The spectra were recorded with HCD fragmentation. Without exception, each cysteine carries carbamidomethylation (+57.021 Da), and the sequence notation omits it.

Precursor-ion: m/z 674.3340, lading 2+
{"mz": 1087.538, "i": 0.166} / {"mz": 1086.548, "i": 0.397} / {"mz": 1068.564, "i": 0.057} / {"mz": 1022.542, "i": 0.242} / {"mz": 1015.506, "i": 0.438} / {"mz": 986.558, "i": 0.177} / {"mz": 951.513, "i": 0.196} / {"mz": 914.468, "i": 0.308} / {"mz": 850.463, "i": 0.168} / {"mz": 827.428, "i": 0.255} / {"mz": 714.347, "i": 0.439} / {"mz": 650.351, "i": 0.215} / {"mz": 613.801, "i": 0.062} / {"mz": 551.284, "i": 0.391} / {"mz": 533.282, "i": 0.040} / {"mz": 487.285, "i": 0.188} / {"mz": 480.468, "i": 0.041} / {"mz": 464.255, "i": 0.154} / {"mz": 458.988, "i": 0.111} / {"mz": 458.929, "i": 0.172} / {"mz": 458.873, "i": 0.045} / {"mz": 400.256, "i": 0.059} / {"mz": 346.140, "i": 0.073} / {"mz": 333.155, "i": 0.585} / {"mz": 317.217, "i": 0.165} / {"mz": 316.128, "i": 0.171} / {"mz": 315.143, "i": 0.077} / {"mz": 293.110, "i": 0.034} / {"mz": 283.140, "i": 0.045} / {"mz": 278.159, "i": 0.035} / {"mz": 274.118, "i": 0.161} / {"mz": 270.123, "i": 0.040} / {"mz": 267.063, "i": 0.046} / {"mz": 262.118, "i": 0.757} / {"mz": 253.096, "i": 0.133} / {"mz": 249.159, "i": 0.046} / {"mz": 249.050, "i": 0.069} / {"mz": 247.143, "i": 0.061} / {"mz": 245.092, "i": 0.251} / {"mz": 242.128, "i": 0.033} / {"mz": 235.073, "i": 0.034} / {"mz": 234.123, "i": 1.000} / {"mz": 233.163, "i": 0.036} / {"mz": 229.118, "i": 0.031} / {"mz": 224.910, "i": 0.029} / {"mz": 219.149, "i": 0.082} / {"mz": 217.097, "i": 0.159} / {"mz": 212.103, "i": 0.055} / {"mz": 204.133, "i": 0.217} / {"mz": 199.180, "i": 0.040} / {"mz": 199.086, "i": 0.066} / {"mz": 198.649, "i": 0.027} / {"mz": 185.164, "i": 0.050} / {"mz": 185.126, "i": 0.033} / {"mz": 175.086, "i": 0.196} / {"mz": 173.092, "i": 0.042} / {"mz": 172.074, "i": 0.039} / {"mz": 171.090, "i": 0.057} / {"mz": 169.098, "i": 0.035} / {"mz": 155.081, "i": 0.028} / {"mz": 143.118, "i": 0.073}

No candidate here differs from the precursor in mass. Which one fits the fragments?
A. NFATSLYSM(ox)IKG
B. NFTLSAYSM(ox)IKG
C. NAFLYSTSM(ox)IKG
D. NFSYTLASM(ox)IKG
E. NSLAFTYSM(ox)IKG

NFATSLYSM(ox)IKG, option A. Matched fragment ions of the b and y series: 11 for A, 7 for B, 6 for C, 6 for D and 6 for E.

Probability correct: 0.99
Identified fragments:
internal-AT-H2O 155.081
internal-AT 173.092
y2 204.133
a2 234.123
internal-SM(ox) 235.073
b2-NH3 245.092
b2 262.118
b3-H2O 315.143
b3-NH3 316.128
y3 317.217
b3 333.155
y4-CH4SO 400.256
y4 464.255
y5-CH4SO 487.285
y5 551.284
y6-CH4SO 650.351
y6 714.347
y7 827.428
y8-CH4SO 850.463
y8 914.468
y9-CH4SO 951.513
y9 1015.506
y10-CH4SO 1022.542
y10 1086.548